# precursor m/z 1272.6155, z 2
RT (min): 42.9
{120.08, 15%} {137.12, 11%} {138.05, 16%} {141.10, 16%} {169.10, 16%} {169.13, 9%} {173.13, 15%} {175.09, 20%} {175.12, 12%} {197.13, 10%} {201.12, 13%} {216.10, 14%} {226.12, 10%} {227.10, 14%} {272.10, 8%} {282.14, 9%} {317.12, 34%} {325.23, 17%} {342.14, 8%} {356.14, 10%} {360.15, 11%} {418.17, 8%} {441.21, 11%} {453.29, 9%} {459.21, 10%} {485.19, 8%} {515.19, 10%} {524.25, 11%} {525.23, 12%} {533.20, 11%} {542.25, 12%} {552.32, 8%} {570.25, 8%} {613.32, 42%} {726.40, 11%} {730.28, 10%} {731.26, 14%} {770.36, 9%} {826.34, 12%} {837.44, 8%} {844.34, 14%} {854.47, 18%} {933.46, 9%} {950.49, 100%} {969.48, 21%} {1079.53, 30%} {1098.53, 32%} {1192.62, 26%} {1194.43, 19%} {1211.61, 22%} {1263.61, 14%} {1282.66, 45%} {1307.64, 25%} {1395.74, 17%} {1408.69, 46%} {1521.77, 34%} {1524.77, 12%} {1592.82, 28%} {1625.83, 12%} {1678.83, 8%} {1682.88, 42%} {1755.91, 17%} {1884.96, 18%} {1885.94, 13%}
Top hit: TVSGNTVEYALTDLEPATEYTLR at M+1 (confidence 90%)
Elemental formula: C111H175N27O41
Intensity explained: 39%
Bonds covered: 13 of 22
Protein: Tenascin (TNC, P24821)
Protein positions: 1844-1866
Protein's organism: Homo sapiens
Precursor neutral mass: 2543.216 Da (M+1 peak)
Annotation: 950.49 is y8 | 1408.69 is y12 | 1521.77 is y13 | 1079.53 is y9 | 1592.82 is y14 | 1192.62 is y10 | 1307.64 is y11 | 1884.96 is y16 | 1755.91 is y15 | 173.13 is a2 | 1263.61 is prec-NH3^2 | 201.12 is b2 | 175.12 is y1 | 542.25 is b6-H2O | 441.21 is b5-H2O | 360.15 is int SGNT | 459.21 is b5 | 933.46 is y8-NH3 | 770.36 is b8-H2O | 552.32 is y4

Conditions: The analysed material came from Homo sapiens. Experimental condition: material: primary proximal tubular epithelial cells; method: SILAC spike-in (heavy reference), Q Exactive. The technique used to fragment the peptides was HCD.